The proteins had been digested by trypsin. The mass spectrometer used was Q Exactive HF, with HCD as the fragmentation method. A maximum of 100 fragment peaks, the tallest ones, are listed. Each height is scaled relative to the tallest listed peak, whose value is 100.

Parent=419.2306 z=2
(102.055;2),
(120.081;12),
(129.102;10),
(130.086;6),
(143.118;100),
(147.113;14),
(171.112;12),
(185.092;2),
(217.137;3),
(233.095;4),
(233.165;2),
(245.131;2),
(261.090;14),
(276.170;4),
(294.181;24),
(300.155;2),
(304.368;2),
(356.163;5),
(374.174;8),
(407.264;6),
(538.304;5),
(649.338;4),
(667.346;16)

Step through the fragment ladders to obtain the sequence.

The neutral mass of the precursor (m/z 419.2306, 2+) is 836.447 Da.

Reading the y ions from the C-terminus, with water plus a proton (19.018) as the start:
y1 147.113: +128.095 = K
y2 294.181: +147.068 = F
y3 407.264: +113.083 = L/I
y4 538.304: +131.040 = M
y5 667.346: +129.042 = E
Interval from the last y ion to the full peptide (MH+): 170.11 = a gap consistent with A + V, or G + L/I

b series from the N-terminal end, starting value H+ (1.007):
b2 171.112: +170.105 = a gap consistent with A + V, or G + L/I
b3 300.155: +129.043 = E

Sequence with mass gaps: {170.105}EMLFK. L = Leu or Ile.

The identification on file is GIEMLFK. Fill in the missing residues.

GI accounts for the 170.105 gap (calc. 170.106).
Peptide mass: 836.447 Da (calculated).

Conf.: very high, 99%
Identified fragments:
102.055	imm(E)
120.081	imm(F)
129.102	y1-H2O
130.086	y1-NH3
143.118	a2
147.113	y1
171.112	b2
217.137	internal ML-CO
233.095	internal EM-CO
245.131	internal ML
261.090	internal EM
276.170	y2-H2O
294.181	y2
300.155	b3
356.163	internal IEM-H2O
374.174	internal IEM
407.264	y3
538.304	y4
649.338	y5-H2O
667.346	y5